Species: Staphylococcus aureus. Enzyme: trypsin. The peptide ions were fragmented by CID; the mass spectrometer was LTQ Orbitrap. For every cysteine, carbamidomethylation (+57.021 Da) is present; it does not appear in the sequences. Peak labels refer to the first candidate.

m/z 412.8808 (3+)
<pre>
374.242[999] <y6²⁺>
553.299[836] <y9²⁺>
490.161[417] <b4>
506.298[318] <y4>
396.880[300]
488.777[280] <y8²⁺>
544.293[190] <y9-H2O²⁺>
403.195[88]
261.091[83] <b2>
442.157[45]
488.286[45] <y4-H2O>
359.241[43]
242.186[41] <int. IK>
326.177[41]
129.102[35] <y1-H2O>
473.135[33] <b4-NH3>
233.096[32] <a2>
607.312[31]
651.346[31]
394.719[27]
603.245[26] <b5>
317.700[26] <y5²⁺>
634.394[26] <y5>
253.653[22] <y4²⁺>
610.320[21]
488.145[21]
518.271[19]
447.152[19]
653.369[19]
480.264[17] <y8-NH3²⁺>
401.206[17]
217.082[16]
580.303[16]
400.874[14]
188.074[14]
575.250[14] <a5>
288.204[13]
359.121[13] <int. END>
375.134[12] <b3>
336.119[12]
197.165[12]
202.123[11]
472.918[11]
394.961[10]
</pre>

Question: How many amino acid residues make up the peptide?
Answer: 10 residues in total.

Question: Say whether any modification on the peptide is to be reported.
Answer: None to report.

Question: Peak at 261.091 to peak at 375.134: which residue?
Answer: The gap amounts to 114.043; the matching residue is asparagine (N) at residue mass 114.043.

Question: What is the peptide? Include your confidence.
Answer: {"MENDIKPVYK": "near certain, 99%"}

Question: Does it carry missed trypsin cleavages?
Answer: There are none.

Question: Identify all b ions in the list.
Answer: b2, b3, b4 and b5.